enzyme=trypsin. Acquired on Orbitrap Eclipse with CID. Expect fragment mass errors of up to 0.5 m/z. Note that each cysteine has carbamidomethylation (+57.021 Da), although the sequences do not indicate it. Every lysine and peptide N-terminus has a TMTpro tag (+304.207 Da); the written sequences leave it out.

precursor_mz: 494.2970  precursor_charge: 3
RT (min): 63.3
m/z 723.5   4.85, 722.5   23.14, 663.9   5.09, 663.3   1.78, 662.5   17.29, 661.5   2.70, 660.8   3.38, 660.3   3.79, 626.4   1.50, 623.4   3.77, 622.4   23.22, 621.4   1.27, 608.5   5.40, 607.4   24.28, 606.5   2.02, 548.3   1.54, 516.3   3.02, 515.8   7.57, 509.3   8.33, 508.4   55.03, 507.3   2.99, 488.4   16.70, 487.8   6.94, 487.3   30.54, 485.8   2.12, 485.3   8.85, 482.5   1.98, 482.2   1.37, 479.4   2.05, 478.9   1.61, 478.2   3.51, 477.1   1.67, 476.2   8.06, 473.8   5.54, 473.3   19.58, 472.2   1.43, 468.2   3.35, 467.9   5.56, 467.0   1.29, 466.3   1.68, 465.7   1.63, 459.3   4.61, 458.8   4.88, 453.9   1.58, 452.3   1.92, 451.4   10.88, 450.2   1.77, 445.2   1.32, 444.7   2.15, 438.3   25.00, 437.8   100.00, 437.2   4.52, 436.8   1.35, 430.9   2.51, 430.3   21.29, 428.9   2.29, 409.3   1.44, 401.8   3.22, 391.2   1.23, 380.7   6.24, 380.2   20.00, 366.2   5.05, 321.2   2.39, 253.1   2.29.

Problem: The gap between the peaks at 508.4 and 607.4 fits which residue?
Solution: gap=99.0; residue=valine (V); residue mass=99.1

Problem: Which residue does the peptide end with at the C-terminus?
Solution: Lysine, i.e. K.

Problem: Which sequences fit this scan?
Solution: FGLHDVGK - 99%

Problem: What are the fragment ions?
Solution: b4++ = 380.2, y5++ = 430.3, b5++ = 437.8, y1 = 451.4, b6++ or y6++ = 487.3, y2 = 508.4, y3 = 607.4, y3 isotope = 608.5, b3 = 622.4, b3 isotope = 623.4, y4 = 722.5, y4 isotope = 723.5

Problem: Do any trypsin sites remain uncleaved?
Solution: No missed sites.

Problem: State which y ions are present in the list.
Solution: y1, y2, y3, y4 and y5.

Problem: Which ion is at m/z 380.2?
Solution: You are looking at b4++ at m/z 380.2, which corresponds to the first 4 residues (FGLH), charge 2+.

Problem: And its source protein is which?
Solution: Salicylate hydroxylase (KY5_6730, A0A291QJK8), residues 210 to 217.